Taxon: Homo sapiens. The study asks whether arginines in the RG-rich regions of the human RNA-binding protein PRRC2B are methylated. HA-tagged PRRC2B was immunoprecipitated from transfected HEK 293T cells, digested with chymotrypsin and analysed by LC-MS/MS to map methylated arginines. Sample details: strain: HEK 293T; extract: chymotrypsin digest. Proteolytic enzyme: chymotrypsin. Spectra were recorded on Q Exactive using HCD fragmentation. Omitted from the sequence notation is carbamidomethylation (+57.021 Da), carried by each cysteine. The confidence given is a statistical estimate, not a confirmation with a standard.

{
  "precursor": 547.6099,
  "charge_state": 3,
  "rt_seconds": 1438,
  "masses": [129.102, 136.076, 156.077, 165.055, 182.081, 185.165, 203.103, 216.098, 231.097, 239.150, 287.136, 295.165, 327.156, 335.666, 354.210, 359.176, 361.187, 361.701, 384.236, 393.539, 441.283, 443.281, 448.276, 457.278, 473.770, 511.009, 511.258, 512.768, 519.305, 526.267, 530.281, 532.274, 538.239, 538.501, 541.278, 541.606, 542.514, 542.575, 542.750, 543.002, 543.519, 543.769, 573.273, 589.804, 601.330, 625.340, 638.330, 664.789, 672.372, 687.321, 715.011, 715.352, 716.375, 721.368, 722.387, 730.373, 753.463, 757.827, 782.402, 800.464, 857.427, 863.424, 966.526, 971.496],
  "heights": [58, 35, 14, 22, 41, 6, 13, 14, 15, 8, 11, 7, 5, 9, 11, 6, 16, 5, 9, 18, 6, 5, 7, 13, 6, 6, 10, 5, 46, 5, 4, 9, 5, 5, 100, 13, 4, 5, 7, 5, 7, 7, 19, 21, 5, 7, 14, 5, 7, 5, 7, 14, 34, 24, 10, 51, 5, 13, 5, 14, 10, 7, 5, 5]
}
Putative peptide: GNSRSAPPTRGPPPSY (highly likely, 90%)
Formula: C70H109N23O23
Monoisotopic mass: 1639.8067 Da
Share of listed intensity explained: 40%
Backbone bonds with an ion: 7 of 15
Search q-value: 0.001
Source protein: RNA-binding motif protein, X chromosome (RBMX, P38159)
Position in protein: 289-304
Order taken from the database: G1-A6, P8-R10, P14-S15
Peaks accounted for: [(136.076, "imm(Y)"), (182.081, "y(1)+"), (327.156, "b(7)-NH3++"), (335.666, "b(7)++"), (512.768, "b(10)++"), (526.267, "y(10)-NH3++"), (532.274, "b(11)-H2O++"), (541.278, "b(11)++"), (541.606, "parent-H2O+++"), (573.273, "b(6)+"), (589.804, "b(12)++"), (638.330, "b(13)++"), (721.368, "b(15)-H2O++"), (730.373, "b(15)++"), (971.496, "y(9)+")]